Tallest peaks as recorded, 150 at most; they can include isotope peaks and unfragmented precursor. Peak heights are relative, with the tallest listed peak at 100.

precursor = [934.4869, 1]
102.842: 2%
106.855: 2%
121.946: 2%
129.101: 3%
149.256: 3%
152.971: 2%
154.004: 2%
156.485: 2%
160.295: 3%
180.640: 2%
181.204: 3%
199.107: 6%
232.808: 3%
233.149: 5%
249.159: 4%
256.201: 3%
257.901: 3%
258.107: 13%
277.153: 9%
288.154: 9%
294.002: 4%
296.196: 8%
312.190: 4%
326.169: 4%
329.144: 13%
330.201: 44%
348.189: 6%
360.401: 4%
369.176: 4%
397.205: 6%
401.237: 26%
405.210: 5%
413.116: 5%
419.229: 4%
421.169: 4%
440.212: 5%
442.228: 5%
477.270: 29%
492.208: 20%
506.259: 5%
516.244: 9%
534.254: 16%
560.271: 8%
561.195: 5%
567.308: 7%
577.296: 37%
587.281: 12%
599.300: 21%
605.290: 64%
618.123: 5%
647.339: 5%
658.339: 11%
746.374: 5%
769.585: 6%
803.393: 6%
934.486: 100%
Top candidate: YLAGEAPTL
Reliability: 0.99
Next best: none
Modifications: none
Molecular formula: C43H67N9O14
Theoretical neutral mass: 933.4807 Da
Explained intensity: 65%
Backbone bonds with an ion: 7 of 8
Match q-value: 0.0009
Neutral mass: 933.480 Da
Residues the ladder does not order: Y1-L2
Interpreted peaks:
y2 233.15
y3 330.20
y4 401.24
y7 658.34
b2 277.15
b3 348.19
b4 405.21
b5 534.25
b6 605.29
b8 803.39
y3-18 312.19
b5-18 516.24
b6-18 587.28
a2 249.16
a5 506.26
a6 577.30
precursor 934.49
internal-PT 199.11
internal-AGE 258.11
internal-AGEA 329.14

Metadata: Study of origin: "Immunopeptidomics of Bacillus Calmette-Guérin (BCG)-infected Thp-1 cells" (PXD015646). Experimental condition: organism: Homo sapiens infected with Mycobacterium bovis BCG; strain: THP-1; material: macrophage-like cells (PMA-differentiated); treatment: infection with BCG-GFP; extract: HLA class I-bound peptides (W6/32 immunoprecipitation); fraction: pooled odd HPLC fractions. The peptides under study were measured in the absence of a protease digestion step. Mass spectrometer: Orbitrap Fusion Lumos.